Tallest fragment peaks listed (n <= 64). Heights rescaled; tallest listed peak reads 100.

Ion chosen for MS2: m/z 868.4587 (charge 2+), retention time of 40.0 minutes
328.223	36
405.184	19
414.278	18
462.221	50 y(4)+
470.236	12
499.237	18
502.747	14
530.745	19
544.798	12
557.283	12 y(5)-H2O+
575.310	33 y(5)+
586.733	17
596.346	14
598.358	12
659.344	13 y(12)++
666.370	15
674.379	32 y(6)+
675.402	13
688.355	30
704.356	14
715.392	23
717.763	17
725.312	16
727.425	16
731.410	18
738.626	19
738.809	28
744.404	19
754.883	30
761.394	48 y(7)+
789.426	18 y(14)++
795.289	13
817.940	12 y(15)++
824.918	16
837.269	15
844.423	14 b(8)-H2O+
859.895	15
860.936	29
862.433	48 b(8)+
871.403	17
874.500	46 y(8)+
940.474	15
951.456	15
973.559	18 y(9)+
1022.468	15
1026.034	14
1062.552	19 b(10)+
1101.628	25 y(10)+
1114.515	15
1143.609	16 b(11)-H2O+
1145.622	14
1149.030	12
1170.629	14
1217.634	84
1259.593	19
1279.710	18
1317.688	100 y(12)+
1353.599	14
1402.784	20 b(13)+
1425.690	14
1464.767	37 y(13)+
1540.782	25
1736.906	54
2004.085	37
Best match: TGIFTDQVLSVLKGEE (near certain, 99%)
Mods: none
Monoisotopic mass: 1734.9040 Da
Share of listed intensity explained: 38%
From protein: Apolipoprotein C-II (APOC2, P02655)
Termini: one end was not made by the enzyme
Residues the ladder does not order: T5-D6, G14-E16

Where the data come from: The sample originates from Homo sapiens. Digestion enzyme: trypsin. The peptides were measured on maXis.